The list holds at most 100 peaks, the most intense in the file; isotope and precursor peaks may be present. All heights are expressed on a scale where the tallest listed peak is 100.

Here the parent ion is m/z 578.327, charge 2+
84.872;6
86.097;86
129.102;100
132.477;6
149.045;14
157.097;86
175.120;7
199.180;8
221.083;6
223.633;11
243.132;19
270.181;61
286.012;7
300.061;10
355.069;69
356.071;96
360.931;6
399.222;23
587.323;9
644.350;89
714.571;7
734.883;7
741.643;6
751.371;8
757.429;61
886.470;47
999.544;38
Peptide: [Carbamyl]-ILEIGQNGIR
Confidence in the match: highly likely
Next best: none
Mods: carbamylation on the N-terminus; Formula: C49H86N16O16; Share of listed intensity explained: 70%; Cleavages seen: 6 of 9; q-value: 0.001; From protein: Uncharacterized protein (NVIE_026960, A0A060HND6); Species: Nitrososphaera viennensis; Neutral mass: 1154.639 Da
Fragment ions: {"129.102": "a1", "644.350": "y6", "157.097": "b1", "86.097": "L/I immonium", "270.181": "b2", "757.429": "y7", "886.470": "y8", "999.544": "y9", "399.222": "b3", "243.132": "LE internal", "587.323": "y5", "175.120": "y1"}

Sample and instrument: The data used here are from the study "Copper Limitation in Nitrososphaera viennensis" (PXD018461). The sample material stems from Nitrososphaera viennensis EN76. Sample conditions: strain: EN76; material: cells; treatment: copper limitation (TETA chelator); time: 13 days; extract: TRIzol protein extract. Proteins were subjected to digestion with trypsin. The experiment used Q Exactive Plus as its mass spectrometer. These are deconvoluted peaks, so an ion of higher charge, the precursor included, can appear at its 1+ m/z.